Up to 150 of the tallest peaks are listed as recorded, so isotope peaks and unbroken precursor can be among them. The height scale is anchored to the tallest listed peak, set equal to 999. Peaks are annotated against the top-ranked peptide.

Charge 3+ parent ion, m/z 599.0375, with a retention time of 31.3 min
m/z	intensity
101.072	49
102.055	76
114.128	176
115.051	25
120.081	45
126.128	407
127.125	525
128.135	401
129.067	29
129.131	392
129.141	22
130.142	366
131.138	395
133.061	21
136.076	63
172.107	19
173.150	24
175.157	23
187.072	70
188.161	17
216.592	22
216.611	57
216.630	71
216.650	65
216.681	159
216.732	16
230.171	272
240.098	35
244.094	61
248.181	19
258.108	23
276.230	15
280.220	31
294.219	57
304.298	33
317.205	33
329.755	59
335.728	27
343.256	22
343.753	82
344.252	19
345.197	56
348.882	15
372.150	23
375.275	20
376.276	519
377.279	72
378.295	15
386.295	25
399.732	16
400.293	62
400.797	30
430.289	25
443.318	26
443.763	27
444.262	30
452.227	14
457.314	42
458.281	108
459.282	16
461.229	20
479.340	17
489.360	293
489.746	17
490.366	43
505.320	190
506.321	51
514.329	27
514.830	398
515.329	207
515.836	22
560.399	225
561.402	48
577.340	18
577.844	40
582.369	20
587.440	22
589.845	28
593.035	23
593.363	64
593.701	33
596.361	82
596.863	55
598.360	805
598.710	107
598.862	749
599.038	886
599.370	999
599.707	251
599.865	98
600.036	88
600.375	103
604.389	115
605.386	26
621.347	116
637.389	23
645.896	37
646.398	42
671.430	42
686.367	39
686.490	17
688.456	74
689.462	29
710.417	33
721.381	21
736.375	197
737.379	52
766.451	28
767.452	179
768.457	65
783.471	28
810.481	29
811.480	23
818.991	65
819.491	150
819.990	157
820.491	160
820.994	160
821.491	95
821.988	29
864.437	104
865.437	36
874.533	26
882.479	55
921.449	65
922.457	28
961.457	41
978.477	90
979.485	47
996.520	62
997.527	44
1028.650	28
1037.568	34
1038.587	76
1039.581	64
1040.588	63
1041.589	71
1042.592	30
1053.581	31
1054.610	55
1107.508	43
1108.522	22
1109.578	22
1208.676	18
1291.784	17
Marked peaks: 376.28 is y1, 505.32 is y2, 604.39 is y3, 767.45 is y4, 882.48 is y5, 996.52 is y6, 1208.68 is y8, 294.22 is b1++, 686.49 is b2, 343.75 is b2++, 400.29 is b3++, 457.31 is b4++, 1028.65 is b5, 514.83 is b5++, 596.36 is b6++, 645.90 is b7++, 710.42 is b8++, 637.39 is b7-NH3++, 593.04 is p-H2O+++, 593.36 is p-NH3+++, 599.04 is p+++, 102.06 is imm E, 136.08 is imm Y, 230.17 is whole tag, 126.13 is reporter ion, 127.13 is reporter ion, 128.14 is reporter ion, 129.13 is reporter ion, 129.14 is reporter ion, 130.14 is reporter ion, 131.14 is reporter ion, 344.25 is b2++ isotope, 377.28 is y1 isotope, 400.80 is b3++ isotope, 506.32 is y2 isotope, 515.33 is b5++ isotope, 515.84 is b5++ 2nd isotope, 593.70 is p-NH3+++ isotope, 596.86 is b6++ isotope, 599.37 is p+++ isotope, 599.71 is p+++ 2nd isotope, 646.40 is b7++ isotope, 768.46 is y4 isotope, 997.53 is y6 isotope
Rank 1: [TMT6plex]-K[TMT6plex]VINDYVEK[TMT6plex] (0.99)
Calculated monoisotopic mass: 1794.0860 Da
Precursor error: +2.6 ppm
Measured neutral mass: 1794.091 Da
Probably co-isolated: [TMT6plex]-DIYDQGGEQAIK[TMT6plex]/3 at m/z 598.99, with 458.28 is b2, 489.36 is y2, 560.40 is y3, 621.35 is b3, 688.46 is y4, 736.38 is b4, 864.44 is b5, 921.45 is b6, 978.48 is b7

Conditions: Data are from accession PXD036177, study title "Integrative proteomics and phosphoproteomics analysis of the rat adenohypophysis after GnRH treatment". Material from Rattus norvegicus was analysed. Conditions of this sample: material: adenohypophysis; multiplexed conditions: negative control and GnRH (gonadorelin) treated. Digest: trypsin. For these measurements the instrument was Q Exactive HF and fragmentation was done by HCD.